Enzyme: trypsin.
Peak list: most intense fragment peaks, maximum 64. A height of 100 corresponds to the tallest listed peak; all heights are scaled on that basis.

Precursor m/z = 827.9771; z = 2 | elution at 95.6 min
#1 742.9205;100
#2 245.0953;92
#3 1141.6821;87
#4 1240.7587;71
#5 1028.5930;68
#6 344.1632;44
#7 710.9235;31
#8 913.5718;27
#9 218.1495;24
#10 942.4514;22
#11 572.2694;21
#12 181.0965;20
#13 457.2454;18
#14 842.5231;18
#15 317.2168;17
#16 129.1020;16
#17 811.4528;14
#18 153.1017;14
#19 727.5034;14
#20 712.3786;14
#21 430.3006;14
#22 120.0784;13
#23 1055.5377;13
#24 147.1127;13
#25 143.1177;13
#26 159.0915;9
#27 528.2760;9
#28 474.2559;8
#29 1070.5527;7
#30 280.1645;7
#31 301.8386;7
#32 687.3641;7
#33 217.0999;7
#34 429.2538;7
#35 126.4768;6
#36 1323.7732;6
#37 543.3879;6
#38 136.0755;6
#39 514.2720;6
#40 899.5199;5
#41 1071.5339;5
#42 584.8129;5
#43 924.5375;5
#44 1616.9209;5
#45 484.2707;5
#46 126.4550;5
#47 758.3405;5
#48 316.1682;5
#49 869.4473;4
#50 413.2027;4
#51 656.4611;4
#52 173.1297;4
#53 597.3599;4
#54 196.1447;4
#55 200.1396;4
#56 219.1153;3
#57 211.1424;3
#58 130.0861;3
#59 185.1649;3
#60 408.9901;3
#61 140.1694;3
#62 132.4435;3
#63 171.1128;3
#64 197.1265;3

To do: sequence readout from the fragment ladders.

The neutral mass is 1653.940 Da for the 2+ precursor at m/z 827.9771.

y ladder, read from the C-terminal end, beginning with water plus a proton (19.018):
y1 147.1127: +128.0949 = K
y2 218.1495: +71.0368 = A
y3 317.2168: +99.0673 = V
y4 430.3006: +113.0838 = L/I
y5 543.3879: +113.0873 = L/I
y6 656.4611: +113.0732 = L/I
y7 727.5034: +71.0423 = A
y8 842.5231: +115.0197 = D
y9 913.5718: +71.0487 = A
y10 1028.5930: +115.0212 = D
y11 1141.6821: +113.0891 = L/I
y12 1240.7587: +99.0766 = V
From the final y ion to the full peptide (MH+): 414.19 = a gap, left open

Stepping through the b ions from the N-terminus, beginning from a proton (1.007):
b2 171.1128: +170.1055 = a mass that would fit A + V, or G + L/I
b 514.2720: +343.1592 = a gap, left open

Across the two ladders, b 171.1128 to the complement of y 1240.7587: 244.08 = a mass that would fit D + E, or M(+15.99) + P

Combined: {170.1055}{244.08}VLDADALLLVAK. These steps give only the mass of each gap. Mass does not tell L from I, so L stands for either.

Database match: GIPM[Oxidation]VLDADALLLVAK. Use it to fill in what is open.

Gap 170.1055 -> GI (170.106)
Gap 244.08 -> PM[Oxidation] (244.088)
The whole peptide comes to 1653.938 Da, against 1653.940 measured.

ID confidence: 0.99
Peak annotations: 129.1020 is y1-H2O, 130.0861 is y1-NH3, 143.1177 is a2, 147.1127 is y1, 153.1017 is b2-H2O, 171.1128 is b2, 200.1396 is y2-H2O, 211.1424 is int IP, 217.0999 is int PM[Oxidation]-CO, 218.1495 is y2, 245.0953 is int PM[Oxidation], 317.2168 is y3, 344.1632 is int PM[Oxidation]V, 430.3006 is y4, 457.2454 is int IPM[Oxidation]V, 514.2720 is b5, 543.3879 is y5, 656.4611 is y6, 710.9235 is y14-CH4SO 2+, 727.5034 is y7, 742.9205 is y14 2+, 842.5231 is y8, 913.5718 is y9, 1028.5930 is y10, 1141.6821 is y11, 1240.7587 is y12
Likely co-fragmented peptide: EGWELKDVLPLSDVVIGGVPTEK (3+), giving 474.2559 is y4, 687.3641 is y7, 899.5199 is y9, 1070.5527 is b9